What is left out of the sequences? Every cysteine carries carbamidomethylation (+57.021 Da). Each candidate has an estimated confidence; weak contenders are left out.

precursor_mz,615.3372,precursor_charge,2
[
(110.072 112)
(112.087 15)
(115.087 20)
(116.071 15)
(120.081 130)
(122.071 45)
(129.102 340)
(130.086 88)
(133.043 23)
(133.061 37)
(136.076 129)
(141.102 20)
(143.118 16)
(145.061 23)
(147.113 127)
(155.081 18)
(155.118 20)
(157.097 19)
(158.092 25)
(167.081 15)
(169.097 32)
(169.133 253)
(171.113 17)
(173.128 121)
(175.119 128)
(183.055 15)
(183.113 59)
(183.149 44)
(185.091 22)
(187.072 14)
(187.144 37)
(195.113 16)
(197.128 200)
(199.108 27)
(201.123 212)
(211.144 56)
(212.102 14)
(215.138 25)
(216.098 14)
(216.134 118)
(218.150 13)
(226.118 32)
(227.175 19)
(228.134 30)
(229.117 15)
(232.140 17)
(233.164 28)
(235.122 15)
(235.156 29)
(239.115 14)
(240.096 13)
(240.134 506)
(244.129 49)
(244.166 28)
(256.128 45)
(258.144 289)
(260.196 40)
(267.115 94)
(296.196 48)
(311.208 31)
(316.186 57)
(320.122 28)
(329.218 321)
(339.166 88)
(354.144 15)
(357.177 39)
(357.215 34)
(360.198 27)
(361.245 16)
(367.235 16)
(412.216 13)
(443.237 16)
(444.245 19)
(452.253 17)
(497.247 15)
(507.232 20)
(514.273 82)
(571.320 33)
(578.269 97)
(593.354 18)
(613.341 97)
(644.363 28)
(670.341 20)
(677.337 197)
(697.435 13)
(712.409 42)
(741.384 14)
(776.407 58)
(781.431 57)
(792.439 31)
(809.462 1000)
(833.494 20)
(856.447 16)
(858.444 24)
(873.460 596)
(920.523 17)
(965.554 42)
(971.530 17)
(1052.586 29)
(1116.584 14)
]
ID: ISGVPVVAM(+15.99)QGR
Probability: 99%
Could also be: none
Modifications: oxidation on M9 | Chemical formula: C52H92N16O16S | Mass error: +0.0 ppm | Explained intensity: 57% | Cleavages seen: 11 of 11
Fragment annotation: immonium R-NH3 112.087; y1-NH3 158.092; a2 173.128; y1 175.119; b2-H2O 183.113; b2 201.123; int(SGV-H2O) 226.118; y2 232.140; b3-H2O 240.134; int(SGV) 244.129; b3 258.144; int(VPV) 296.196; a4 329.218; b4 357.215; y3 360.198; int(PVVA) 367.235; y4-CH4SO 443.237; y4 507.232; y5-CH4SO 514.273; y5 578.269; y6-CH4SO 613.341; y6 677.337; y7-CH4SO 712.409; y7 776.407; y8-CH4SO 809.462; y8 873.460; y10-CH4SO 965.554; y11-CH4SO 1052.586; y11 1116.584

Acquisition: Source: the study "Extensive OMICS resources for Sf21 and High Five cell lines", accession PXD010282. Species in the dataset: Spodoptera frugiperda and Trichoplusia ni. Sample conditions: strain: Sf21; material: cells; extract: tryptic peptides, high pH reversed-phase prefractionated; method: MaxQuant Andromeda peak list, HCD FTMS. Proteins were proteolysed with trypsin. Charge deconvolution was applied to those fragments whose charge was readable.